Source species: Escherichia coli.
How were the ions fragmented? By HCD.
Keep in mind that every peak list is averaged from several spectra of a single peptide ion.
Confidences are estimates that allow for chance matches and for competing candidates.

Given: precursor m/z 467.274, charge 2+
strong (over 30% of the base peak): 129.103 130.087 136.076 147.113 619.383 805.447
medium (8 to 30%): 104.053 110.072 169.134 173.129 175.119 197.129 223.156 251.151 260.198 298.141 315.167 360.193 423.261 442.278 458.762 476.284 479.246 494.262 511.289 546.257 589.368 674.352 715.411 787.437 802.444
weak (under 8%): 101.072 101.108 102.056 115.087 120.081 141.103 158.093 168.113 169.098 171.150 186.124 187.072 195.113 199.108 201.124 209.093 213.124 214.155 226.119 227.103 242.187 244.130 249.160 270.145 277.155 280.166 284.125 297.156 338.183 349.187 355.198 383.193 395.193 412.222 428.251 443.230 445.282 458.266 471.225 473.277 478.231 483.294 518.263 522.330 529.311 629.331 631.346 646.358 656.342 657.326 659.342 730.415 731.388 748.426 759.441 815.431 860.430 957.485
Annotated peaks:
mz,ion
101.108,a1
102.056,imm(E)
129.103,y1-H2O
130.087,y1-NH3
136.076,imm(Y)
147.113,y1
168.113,b2-H2O
169.098,b2-NH3
169.134,int. PV-CO
186.124,b2
187.072,int. GE
197.129,int. PV
199.108,int. EP-CO
209.093,int. EP-H2O
227.103,int. EP
242.187,y2-H2O
249.160,int. YL-CO
260.198,y2
277.155,int. YL
284.125,int. GEP
297.156,b3-H2O
298.141,b3-NH3
315.167,b3
360.193,int. PVY
383.193,int. GEPV
395.193,b4-NH3
412.222,b4
423.261,y3
458.266,prec-H2O^2
458.762,prec-NH3^2
473.277,int. PVYL
483.294,a5
494.262,b5-NH3
511.289,b5
522.330,y4
619.383,y5
646.358,a6
656.342,b6-H2O
657.326,b6-NH3
674.352,b6
730.415,y6-H2O
748.426,y6
759.441,a7
787.437,b7
805.447,y7
Shortlist:
* KGEPVYLK, probability 99%
Monoisotopic mass: 932.5331 Da; Explained intensity: 67%